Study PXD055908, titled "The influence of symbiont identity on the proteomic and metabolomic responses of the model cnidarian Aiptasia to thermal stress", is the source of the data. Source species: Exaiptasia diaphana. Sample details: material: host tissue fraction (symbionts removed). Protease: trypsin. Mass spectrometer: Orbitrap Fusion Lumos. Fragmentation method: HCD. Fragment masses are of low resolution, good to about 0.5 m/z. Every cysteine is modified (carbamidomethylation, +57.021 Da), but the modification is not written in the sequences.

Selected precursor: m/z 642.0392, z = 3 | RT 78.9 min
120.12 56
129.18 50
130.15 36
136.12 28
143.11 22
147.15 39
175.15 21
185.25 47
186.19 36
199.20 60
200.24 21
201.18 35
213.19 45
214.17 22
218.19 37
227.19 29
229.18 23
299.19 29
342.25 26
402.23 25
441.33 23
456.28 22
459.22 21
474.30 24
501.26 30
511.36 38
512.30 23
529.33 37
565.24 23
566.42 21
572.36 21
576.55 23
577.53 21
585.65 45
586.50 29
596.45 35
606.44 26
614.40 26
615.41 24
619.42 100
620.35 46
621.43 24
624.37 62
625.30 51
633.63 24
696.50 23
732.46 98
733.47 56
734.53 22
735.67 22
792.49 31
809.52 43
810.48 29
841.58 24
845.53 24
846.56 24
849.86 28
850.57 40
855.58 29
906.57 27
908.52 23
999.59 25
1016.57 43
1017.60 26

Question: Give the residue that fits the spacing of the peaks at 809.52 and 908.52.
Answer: The gap comes to 99.00. The residue that fits is valine (V), residue mass 99.07.

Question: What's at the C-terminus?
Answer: That is lysine (K).

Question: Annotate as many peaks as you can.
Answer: {"y1-18": 129.18, "y1": 147.15, "a2": 185.25, "b2": 213.19, "y2": 218.19, "y4-18": 441.33, "y4": 459.22, "b11-18^2+": 474.30, "b5": 511.36, "b6-18": 606.44, "y5": 619.42, "y5 iso1": 620.35, "b6": 624.37, "y6": 732.46, "b9": 809.52, "y7": 845.53, "b10": 908.52, "y9-17": 999.59, "y9": 1016.57, "y9 iso1": 1017.60}

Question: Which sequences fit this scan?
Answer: VLIQGIAGGVGNLLCQLAK
Confidence in the match: 99%

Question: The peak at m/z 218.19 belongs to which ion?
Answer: That peak, m/z 218.19, is y2: the last 2 residues (AK), charge 1+.

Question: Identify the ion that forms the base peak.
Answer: m/z: 619.42 | Ion: y5 | Description: the last 5 residues (CQLAK), charge 1+

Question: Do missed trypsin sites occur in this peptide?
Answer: None.